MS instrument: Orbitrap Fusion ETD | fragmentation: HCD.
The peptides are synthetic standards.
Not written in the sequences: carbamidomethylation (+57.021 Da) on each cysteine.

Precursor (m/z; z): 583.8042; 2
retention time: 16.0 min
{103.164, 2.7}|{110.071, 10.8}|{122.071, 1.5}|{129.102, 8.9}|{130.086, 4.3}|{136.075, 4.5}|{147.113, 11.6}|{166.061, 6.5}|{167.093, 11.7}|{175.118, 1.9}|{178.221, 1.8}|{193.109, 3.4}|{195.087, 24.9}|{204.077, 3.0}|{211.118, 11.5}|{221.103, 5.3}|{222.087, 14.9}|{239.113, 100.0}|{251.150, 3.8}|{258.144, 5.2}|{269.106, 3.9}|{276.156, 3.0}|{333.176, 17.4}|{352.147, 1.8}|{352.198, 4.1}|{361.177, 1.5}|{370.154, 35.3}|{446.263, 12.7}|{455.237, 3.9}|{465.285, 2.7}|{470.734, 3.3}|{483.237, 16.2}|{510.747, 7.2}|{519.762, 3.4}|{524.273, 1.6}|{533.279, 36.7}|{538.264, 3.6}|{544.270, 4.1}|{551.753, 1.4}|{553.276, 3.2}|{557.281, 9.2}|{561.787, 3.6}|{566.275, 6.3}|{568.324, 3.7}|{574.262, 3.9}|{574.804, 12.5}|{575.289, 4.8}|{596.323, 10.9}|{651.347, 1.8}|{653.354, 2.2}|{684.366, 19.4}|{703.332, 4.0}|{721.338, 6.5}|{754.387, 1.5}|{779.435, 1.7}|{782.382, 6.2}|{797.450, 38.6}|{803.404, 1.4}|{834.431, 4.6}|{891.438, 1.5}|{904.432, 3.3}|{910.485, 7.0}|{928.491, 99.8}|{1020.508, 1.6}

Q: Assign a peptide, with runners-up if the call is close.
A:
1. THMITHIGEK 99%

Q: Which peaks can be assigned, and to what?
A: 147.113 -> y1, 276.156 -> y2, 333.176 -> y3, 446.263 -> y4, 684.366 -> y6, 797.450 -> y7, 928.491 -> y8, 533.279 -> y9++, 239.113 -> b2, 370.154 -> b3, 483.237 -> b4, 721.338 -> b6, 361.177 -> b6++, 834.431 -> b7, 510.747 -> b9++, 129.102 -> y1-H2O, 130.086 -> y1-NH3, 258.144 -> y2-H2O, 779.435 -> y7-H2O, 910.485 -> y8-H2O, 524.273 -> y9-H2O++, 221.103 -> b2-H2O, 352.147 -> b3-H2O, 566.275 -> b5-H2O, 703.332 -> b6-H2O, 211.118 -> a2, 455.237 -> a4, 574.804 -> precursor-H2O++, 575.289 -> precursor-NH3++, 251.150 -> int(HI), 269.106 -> int(HM), 352.198 -> int(ITH), 465.285 -> int(ITHI), 110.071 -> imm. H

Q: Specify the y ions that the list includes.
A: y1, y2, y3, y4, y6, y7, y8 and y9.

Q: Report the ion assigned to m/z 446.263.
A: m/z 446.263 = y4; the last 4 residues (IGEK), charge 1+.

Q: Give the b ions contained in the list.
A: b2, b3, b4, b6, b7 and b9.

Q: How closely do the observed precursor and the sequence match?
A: The expected m/z is 583.8030, making the error +2.1 ppm.